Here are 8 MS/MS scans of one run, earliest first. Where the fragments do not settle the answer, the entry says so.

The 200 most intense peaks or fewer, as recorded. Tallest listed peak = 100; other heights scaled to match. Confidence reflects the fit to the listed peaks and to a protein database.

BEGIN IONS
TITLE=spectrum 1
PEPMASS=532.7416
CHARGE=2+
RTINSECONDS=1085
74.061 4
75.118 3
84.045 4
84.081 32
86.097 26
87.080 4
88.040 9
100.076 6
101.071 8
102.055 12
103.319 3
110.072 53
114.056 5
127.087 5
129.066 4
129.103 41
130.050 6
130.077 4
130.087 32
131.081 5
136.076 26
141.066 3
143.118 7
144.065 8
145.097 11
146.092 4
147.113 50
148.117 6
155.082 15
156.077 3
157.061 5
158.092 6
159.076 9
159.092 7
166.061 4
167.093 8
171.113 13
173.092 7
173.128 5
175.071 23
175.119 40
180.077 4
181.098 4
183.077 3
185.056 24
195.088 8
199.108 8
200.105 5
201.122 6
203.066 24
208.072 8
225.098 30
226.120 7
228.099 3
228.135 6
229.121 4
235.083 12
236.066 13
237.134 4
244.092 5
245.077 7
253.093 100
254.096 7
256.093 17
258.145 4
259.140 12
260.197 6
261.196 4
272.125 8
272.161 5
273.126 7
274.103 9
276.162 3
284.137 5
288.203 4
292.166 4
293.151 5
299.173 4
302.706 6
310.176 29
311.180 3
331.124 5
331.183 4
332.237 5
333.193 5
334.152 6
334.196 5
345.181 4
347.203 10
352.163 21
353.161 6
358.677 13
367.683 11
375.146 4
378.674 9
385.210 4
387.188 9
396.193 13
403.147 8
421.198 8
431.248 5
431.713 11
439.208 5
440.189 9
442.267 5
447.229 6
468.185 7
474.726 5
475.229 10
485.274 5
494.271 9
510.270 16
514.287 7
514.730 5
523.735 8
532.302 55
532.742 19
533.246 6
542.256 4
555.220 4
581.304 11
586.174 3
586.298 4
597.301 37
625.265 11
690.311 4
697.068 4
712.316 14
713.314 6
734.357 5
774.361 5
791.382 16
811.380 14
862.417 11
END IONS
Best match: no peptide assigned
Measured neutral mass: 1063.469 Da

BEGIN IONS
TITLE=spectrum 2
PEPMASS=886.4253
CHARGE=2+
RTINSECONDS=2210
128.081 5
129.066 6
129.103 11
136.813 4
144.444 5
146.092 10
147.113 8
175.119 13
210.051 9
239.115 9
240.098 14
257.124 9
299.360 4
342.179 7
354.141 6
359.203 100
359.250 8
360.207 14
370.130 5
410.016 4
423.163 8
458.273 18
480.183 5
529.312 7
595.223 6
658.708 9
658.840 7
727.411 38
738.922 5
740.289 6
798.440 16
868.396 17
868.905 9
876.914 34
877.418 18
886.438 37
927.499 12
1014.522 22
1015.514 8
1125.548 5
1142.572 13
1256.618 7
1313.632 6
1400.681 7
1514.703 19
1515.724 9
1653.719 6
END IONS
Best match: QQNSGNQSEAPTAVPSR via the M+1 peak, 0.99
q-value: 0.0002 | Source protein: START domain-containing protein (tag-340, Q19819) | Residues: 187-203 | Measured neutral mass: 1770.836 Da (M+1 peak) | Order not shown by the fragments: P11-T12, P15-S16
What each peak is:
175.12 y1+
359.20 y3+
458.27 y4+
529.31 y5+
727.41 y7+
798.44 y8+
927.50 y9+
1014.52 y10+
1142.57 y11+
1256.62 y12+
1313.63 y13+
1400.68 y14+
1514.70 y15+
257.12 b2+
342.18 y3-NH3+
1125.55 y11-NH3+
239.12 b2-H2O+
240.10 b2-NH3+
354.14 b3-NH3+
740.29 b7-NH3+
876.91 prec-H2O++
360.21 y3+ isotope
877.42 prec-H2O++ isotope

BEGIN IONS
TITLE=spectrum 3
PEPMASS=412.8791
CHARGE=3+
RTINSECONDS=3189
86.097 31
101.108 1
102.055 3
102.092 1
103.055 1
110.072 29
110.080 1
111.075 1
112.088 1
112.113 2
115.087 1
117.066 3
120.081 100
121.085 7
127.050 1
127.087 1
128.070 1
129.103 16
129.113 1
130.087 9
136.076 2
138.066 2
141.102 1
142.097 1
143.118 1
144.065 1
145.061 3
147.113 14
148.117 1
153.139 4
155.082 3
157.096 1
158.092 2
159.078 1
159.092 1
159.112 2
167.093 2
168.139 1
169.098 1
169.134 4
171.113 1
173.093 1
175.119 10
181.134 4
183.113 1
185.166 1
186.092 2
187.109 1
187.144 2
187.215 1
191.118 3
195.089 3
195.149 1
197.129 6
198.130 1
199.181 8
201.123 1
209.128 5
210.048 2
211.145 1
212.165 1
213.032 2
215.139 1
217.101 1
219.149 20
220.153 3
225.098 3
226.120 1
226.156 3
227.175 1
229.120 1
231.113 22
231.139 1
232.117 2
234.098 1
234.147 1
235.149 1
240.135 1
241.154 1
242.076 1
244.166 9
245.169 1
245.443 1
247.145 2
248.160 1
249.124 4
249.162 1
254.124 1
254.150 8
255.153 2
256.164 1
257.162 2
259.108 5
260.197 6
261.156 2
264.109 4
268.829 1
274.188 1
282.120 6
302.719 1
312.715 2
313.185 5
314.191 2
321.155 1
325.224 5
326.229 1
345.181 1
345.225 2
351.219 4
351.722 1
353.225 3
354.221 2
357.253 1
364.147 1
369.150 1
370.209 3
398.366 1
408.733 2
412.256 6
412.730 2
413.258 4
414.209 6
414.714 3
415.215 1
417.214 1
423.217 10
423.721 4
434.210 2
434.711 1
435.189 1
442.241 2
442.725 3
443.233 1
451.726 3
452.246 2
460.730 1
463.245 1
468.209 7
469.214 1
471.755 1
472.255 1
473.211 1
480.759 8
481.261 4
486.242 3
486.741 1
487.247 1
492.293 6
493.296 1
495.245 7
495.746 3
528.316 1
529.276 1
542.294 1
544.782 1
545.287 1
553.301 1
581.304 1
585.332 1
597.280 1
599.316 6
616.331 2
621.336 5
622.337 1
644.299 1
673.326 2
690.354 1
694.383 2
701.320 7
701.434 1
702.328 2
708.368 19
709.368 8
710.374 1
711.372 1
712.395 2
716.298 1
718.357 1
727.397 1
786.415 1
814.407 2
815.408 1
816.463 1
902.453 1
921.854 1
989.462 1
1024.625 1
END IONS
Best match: FVSGHSEFAVR via the M+1 peak, 0.99
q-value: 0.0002 | Source protein: NCAM (Neural cell adhesion molecule) homolog (ncam-1, Q8MQ86) | Residues: 366-376 | Measured neutral mass: 1235.615 Da (M+1 peak) | Order not shown by the fragments: none
What each peak is:
175.12 y1+
274.19 y2+
345.23 y3+
492.29 y4+
621.34 y5+
708.37 y6+
423.22 y7++
902.45 y8+
451.73 y8++
495.25 y9++
544.78 y10++
247.15 b2+
158.09 y1-NH3+
257.16 y2-NH3+
690.35 y6-H2O+
442.73 y8-H2O++
486.24 y9-H2O++
597.28 b6-H2O+
219.15 a2+
117.07 SG-CO internal
127.05 SG-H2O internal
143.12 AV-CO internal
145.06 SG internal
159.11 VS-CO internal
167.09 GH-CO internal
169.10 VS-H2O internal
171.11 AV internal
187.11 VS internal
195.09 GH internal
225.10 HS internal
264.11 SGH-H2O internal
282.12 SGH internal
369.15 SGHS internal
435.19 SEFA internal
102.06 E immonium
110.07 H immonium
112.09 R-NH3 immonium
120.08 F immonium
129.11 R immonium
111.08 H immonium isotope
121.09 F immonium isotope
220.15 a2+ isotope
423.72 y7++ isotope
486.74 y9-H2O++ isotope
487.25 y9-H2O++ 2nd isotope
493.30 y4+ isotope
495.75 y9++ isotope
545.29 y10++ isotope
622.34 y5+ isotope
709.37 y6+ isotope
710.37 y6+ 2nd isotope
711.37 y6+ 3rd isotope

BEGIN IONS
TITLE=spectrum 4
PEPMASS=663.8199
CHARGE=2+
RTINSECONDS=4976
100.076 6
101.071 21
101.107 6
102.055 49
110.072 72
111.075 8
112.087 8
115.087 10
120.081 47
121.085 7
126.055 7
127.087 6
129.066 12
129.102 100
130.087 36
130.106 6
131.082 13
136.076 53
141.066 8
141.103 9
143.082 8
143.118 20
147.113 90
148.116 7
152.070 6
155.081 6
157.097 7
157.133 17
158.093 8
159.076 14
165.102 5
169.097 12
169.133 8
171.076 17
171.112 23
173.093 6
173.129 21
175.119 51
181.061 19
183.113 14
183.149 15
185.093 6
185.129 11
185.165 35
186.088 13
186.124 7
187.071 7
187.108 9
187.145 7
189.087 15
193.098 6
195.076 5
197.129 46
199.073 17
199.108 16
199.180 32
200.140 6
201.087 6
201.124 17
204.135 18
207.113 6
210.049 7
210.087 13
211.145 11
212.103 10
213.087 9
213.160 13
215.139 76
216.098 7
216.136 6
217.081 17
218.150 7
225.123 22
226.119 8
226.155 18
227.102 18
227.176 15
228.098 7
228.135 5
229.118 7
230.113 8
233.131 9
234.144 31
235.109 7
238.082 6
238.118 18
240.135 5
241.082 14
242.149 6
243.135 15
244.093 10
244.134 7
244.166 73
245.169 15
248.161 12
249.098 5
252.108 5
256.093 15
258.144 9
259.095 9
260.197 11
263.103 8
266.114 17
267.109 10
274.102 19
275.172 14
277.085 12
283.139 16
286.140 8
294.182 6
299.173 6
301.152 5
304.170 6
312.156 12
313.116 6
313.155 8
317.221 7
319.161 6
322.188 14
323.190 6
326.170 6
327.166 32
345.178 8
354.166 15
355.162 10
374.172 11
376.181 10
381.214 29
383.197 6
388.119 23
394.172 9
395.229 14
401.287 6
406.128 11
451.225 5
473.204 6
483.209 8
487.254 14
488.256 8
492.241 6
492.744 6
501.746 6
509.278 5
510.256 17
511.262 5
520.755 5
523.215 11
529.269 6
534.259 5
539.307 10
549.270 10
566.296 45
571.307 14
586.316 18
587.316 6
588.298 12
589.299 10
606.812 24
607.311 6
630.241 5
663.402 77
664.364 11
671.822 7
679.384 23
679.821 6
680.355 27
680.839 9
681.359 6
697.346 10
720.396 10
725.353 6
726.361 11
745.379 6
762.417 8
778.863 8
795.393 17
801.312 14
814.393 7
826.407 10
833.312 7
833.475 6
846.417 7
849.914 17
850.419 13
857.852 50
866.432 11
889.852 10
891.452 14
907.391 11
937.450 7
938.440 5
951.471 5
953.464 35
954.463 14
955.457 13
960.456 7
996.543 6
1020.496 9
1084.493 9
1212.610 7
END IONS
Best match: ESGVSADGIDFTK via the M+1 peak, 0.99
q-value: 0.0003 | Source protein: DAF-15 (daf-15, Q68TI8) | Residues: 1122-1134 | Measured neutral mass: 1325.625 Da (M+1 peak) | Order not shown by the fragments: E1-S2, G8-I9
What each peak is:
147.11 y1+
248.16 y2+
395.23 y3+
510.26 y4+
680.36 y6+
795.39 y7+
866.43 y8+
953.46 y9+
217.08 b2+
274.10 b3+
129.10 y1-H2O+
130.09 y1-NH3+
492.24 y4-H2O+
199.07 b2-H2O+
256.09 b3-H2O+
355.16 b4-H2O+
102.06 a1+
189.09 a2+
240.14 VSA-H2O internal
244.09 ADG internal
258.14 VSA internal
286.14 DGI internal
101.11 K immonium
120.08 F immonium
121.09 F immonium isotope
130.11 y1-H2O+ isotope
148.12 y1+ isotope
511.26 y4+ isotope
681.36 y6+ isotope
954.46 y9+ isotope

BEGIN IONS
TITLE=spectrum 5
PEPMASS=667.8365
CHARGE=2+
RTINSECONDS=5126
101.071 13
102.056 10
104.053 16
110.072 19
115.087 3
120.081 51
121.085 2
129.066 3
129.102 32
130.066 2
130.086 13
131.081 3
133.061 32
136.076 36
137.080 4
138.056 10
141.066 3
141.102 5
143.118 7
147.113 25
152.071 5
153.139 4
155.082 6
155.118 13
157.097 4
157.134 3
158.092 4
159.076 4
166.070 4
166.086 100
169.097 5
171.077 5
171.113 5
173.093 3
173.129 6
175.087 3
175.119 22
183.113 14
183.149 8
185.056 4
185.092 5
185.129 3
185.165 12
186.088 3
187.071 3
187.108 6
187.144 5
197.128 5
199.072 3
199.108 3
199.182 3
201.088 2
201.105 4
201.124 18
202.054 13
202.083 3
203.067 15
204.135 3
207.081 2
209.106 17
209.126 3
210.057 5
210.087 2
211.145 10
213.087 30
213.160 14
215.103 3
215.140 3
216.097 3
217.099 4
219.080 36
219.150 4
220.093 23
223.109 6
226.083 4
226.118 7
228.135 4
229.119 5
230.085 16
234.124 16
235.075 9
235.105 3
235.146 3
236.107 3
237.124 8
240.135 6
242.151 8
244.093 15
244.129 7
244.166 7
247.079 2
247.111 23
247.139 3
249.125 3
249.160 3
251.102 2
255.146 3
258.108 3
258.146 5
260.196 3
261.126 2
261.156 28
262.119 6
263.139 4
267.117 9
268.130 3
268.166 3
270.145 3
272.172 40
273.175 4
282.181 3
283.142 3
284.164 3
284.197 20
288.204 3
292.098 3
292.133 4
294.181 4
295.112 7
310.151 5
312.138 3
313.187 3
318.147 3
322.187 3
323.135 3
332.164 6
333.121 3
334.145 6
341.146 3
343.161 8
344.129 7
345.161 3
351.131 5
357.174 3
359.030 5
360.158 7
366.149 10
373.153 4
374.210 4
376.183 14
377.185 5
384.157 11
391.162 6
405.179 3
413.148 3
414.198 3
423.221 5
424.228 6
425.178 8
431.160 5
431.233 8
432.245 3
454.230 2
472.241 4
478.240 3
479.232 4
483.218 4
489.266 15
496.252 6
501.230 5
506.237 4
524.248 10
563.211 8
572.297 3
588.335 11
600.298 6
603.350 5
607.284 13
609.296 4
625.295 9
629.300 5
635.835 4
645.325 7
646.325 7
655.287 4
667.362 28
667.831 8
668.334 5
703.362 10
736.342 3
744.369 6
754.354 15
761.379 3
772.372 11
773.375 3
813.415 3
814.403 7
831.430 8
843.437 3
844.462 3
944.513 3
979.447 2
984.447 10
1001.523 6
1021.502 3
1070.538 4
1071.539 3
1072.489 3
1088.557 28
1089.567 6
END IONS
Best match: VM[Oxidation]SGIQDVLDNK, 0.99
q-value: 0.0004 | Source protein: Annexin (nex-2, Q27512) | Residues: 7-18 | Measured neutral mass: 1333.658 Da | Order not shown by the fragments: V1-M2, I5-Q6
What each peak is:
147.11 y1+
261.16 y2+
376.18 y3+
489.27 y4+
588.34 y5+
703.36 y6+
944.51 y8+
1001.52 y9+
1088.56 y10+
247.11 b2+
334.15 b3+
391.16 b4+
129.10 y1-H2O+
130.09 y1-NH3+
244.13 y2-NH3+
472.24 y4-NH3+
813.42 y7-H2O+
609.30 y11-H2O++
183.11 b2-CH4SO+
270.15 b3-CH4SO+
373.15 b4-H2O+
635.84 prec-CH4SO++
667.83 prec++
101.07 Q immonium
104.05 M immonium
377.19 y3+ isotope
668.33 prec++ isotope
1089.57 y10+ isotope

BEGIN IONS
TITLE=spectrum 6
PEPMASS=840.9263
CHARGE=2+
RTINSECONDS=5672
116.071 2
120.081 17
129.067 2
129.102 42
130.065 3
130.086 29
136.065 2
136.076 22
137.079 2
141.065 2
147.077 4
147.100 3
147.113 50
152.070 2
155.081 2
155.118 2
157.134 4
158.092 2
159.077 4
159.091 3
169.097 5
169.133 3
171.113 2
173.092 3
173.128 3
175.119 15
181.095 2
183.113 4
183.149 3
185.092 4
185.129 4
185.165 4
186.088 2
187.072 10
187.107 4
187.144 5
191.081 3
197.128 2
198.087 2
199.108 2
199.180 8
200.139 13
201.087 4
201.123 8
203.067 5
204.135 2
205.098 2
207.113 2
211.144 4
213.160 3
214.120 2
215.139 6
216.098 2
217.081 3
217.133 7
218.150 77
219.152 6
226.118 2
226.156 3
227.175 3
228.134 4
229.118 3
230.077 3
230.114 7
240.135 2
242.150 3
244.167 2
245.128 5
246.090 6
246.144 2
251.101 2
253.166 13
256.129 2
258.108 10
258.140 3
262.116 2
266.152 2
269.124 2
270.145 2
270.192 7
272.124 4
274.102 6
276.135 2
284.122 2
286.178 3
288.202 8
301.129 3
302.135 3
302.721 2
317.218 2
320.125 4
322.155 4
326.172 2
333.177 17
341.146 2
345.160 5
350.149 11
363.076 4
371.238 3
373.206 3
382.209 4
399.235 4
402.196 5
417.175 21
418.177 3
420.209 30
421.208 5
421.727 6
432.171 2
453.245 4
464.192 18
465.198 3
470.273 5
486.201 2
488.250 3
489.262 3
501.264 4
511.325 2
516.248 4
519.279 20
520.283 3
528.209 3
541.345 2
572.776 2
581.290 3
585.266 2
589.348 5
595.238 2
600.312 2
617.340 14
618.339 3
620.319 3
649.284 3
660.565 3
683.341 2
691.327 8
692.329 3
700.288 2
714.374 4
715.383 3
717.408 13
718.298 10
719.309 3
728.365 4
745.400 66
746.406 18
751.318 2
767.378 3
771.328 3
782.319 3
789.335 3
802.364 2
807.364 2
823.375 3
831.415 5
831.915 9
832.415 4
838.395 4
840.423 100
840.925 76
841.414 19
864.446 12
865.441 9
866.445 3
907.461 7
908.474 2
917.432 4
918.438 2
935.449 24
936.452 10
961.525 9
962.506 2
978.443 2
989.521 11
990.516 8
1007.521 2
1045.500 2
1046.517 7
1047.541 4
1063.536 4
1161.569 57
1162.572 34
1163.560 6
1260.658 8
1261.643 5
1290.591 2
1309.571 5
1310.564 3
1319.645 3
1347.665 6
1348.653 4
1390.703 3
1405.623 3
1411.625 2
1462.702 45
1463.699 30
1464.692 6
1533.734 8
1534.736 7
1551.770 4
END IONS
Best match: LREAFQPFGDVSDAK via the M+1 peak, 0.99
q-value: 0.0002 | Source protein: Cytotoxic granule-associated RNA binding protein tiar-1 (tiar-1, Q95QV8) | Residues: 151-165 | Measured neutral mass: 1679.838 Da (M+1 peak) | Order not shown by the fragments: L1-R2, G9-D10
What each peak is:
147.11 y1+
218.15 y2+
333.18 y3+
420.21 y4+
519.28 y5+
691.33 y7+
838.40 y8+
935.45 y9+
270.19 b2+
399.24 b3+
470.27 b4+
617.34 b5+
745.40 b6+
421.73 b7++
989.52 b8+
1161.57 b10+
581.29 b10++
1347.67 b12+
1462.70 b13+
1533.73 b14+
767.38 b14++
129.10 y1-H2O+
130.09 y1-NH3+
200.14 y2-H2O+
201.12 y2-NH3+
402.20 y4-H2O+
501.26 y5-H2O+
917.43 y9-H2O+
1045.50 y10-H2O+
253.17 b2-NH3+
382.21 b3-NH3+
453.25 b4-NH3+
600.31 b5-NH3+
728.37 b6-NH3+
572.78 b10-NH3++
371.24 a3+
589.35 a5+
717.41 a6+
961.53 a8+
831.42 prec-H2O++
831.92 prec-NH3++
840.42 prec++
159.08 DA-CO internal
169.10 VS-H2O internal
173.09 EA-CO internal
187.07 DA internal
187.11 VS internal
201.09 EA internal
203.07 SD internal
205.10 FG internal
217.13 PF-CO internal
226.12 QP internal
245.13 PF internal
272.12 GDV internal
274.10 SDA internal
276.14 FQ internal
284.12 DVS-H2O internal
302.14 DVS internal
320.13 FGD internal
417.18 PFGD internal
516.25 PFGDV internal
120.08 F immonium
219.15 y2+ isotope
418.18 PFGD internal isotope
520.28 y5+ isotope
618.34 b5+ isotope
692.33 y7+ isotope
746.41 b6+ isotope
832.42 prec-NH3++ isotope
840.93 prec++ isotope
918.44 y9-H2O+ isotope
936.45 y9+ isotope
990.52 b8+ isotope
1162.57 b10+ isotope
1463.70 b13+ isotope
1464.69 b13+ 2nd isotope
1534.74 b14+ isotope

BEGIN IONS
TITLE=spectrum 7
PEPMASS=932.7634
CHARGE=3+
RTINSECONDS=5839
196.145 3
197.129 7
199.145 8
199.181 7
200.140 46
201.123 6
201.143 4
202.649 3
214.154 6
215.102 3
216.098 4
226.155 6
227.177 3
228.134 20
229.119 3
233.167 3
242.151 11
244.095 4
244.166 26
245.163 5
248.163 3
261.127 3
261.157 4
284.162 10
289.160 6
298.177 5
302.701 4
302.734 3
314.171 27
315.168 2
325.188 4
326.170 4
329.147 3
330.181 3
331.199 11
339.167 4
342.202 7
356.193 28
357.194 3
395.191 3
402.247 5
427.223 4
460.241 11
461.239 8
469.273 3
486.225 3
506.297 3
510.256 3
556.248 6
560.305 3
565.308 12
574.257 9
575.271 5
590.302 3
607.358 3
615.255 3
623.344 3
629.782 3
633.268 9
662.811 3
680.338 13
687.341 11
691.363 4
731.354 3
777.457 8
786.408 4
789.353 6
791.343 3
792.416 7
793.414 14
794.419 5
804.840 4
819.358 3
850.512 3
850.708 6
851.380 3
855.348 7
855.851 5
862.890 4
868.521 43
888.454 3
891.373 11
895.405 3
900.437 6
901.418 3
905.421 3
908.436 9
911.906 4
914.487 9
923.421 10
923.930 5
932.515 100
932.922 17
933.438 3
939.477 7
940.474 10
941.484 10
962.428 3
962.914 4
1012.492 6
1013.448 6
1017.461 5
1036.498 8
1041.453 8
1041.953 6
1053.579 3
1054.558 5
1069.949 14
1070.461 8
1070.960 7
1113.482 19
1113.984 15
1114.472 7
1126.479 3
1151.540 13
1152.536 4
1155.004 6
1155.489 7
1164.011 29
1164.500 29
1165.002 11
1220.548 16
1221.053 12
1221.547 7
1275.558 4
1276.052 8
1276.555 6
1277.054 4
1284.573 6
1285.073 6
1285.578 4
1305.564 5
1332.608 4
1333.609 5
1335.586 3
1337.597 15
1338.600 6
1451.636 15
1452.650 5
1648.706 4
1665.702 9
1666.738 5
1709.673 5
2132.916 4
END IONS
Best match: NIQLTSGGTTITC[Carbamidomethyl]DRLGDSN[Deamidated]DDESPK via the M+1 peak, 0.90
Source protein: CUB_2 domain-containing protein (C18H7.11, Q4R118) | Residues: 57-82 | Measured neutral mass: 2795.268 Da (M+1 peak) | Order not shown by the fragments: N1-I2, G8-T9, C13-D14, R15-D21, P25-K26
What each peak is:
244.17 y2+
331.20 y3+
460.24 y4+
575.27 y5+
1333.61 y12+
804.84 y14++
1709.67 y15+
855.35 y15++
911.91 y16++
962.43 y17++
1041.45 y19++
1069.95 y20++
1113.48 y21++
1164.01 y22++
1220.55 y23++
1284.57 y24++
228.13 b2+
356.19 b3+
469.27 b4+
226.16 y2-H2O+
314.17 y3-NH3+
1155.00 y22-H2O++
1155.49 y22-NH3++
1275.56 y24-H2O++
1276.05 y24-NH3++
1332.61 y25-NH3++
339.17 b3-NH3+
200.14 a2+
214.15 IQ-CO internal
216.10 GGT internal
242.15 IQ internal
201.14 a2+ isotope
357.19 b3+ isotope
855.85 y15++ isotope
1041.95 y19++ isotope
1113.98 y21++ isotope
1221.05 y23++ isotope
1221.55 y23++ 2nd isotope
1276.56 y24-NH3++ isotope
1277.05 y24-NH3++ 2nd isotope
1285.07 y24++ isotope
1285.58 y24++ 2nd isotope

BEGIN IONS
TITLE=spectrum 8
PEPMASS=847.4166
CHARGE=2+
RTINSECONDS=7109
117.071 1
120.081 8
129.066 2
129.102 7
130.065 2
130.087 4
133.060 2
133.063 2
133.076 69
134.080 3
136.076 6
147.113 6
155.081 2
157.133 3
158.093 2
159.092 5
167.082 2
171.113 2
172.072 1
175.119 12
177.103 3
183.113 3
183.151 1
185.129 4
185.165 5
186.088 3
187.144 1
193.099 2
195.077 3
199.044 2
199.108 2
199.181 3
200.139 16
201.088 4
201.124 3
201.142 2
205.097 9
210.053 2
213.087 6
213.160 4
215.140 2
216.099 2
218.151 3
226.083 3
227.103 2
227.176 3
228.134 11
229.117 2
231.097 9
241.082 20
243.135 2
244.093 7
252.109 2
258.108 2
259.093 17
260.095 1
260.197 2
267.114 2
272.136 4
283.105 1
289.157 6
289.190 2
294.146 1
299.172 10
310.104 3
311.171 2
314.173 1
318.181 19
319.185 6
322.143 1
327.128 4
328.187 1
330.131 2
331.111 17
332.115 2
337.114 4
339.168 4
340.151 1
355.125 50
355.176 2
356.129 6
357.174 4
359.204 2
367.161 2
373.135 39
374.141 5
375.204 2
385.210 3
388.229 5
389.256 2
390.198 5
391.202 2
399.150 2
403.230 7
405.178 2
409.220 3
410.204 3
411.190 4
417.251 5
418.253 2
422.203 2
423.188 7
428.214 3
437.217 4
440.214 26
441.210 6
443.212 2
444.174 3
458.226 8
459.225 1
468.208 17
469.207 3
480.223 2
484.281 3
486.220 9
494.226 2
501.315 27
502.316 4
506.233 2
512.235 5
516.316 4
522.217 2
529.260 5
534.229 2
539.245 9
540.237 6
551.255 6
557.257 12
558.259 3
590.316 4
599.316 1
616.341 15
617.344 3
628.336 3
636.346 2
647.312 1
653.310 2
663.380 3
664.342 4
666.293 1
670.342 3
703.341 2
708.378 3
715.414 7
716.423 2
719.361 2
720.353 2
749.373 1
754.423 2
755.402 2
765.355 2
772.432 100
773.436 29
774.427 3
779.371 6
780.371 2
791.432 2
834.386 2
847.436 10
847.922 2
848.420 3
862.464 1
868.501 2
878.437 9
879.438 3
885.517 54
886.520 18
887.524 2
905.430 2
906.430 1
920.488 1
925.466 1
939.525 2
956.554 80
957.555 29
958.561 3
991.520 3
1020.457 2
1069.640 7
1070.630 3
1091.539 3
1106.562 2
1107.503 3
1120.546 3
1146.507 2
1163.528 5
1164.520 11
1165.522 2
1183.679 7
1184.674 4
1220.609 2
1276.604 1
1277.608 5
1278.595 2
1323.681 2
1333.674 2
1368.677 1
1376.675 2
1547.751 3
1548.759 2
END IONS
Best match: unknown
Measured neutral mass: 1692.819 Da

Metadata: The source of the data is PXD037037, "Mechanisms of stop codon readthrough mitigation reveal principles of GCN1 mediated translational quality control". The study covers Caenorhabditis elegans and Homo sapiens. The protease here was trypsin. MS2 spectra: HCD, acquired on Q Exactive HF.